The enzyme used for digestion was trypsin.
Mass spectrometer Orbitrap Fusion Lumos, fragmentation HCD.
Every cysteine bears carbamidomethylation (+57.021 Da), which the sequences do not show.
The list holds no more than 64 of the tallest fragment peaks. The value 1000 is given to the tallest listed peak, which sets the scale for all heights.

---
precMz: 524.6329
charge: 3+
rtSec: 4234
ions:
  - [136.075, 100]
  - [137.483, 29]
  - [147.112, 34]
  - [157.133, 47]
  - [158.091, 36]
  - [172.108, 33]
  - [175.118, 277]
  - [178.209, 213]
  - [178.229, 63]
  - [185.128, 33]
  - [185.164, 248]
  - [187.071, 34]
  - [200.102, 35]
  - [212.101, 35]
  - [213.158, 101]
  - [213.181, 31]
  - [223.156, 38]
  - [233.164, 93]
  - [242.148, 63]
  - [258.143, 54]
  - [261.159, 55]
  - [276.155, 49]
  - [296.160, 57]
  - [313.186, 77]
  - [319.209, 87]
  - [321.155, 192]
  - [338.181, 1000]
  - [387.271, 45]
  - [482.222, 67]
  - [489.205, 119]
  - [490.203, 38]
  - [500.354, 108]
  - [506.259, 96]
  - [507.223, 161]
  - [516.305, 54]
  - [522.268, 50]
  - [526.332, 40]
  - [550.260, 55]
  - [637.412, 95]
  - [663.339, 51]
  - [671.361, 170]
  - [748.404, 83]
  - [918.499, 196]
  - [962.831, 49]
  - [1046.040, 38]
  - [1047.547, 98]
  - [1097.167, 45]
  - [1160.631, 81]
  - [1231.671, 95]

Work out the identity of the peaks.
147.11 (y1), 185.16 (a2), 213.16 (b2), 258.14 (y2-H2O), 276.16 (y2), 313.19 (internal-LQA), 506.26 (y4), 671.36 (y11-H2O^2), 748.40 (y5), 918.50 (y7), 1047.55 (y8), 1160.63 (y9), 1231.67 (y10)

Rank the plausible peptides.
1. VLQALEGLK(+114.04)MVEK	high

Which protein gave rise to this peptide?
Small ribosomal subunit protein eS19 (RPS19, P39019), residues 103 to 115.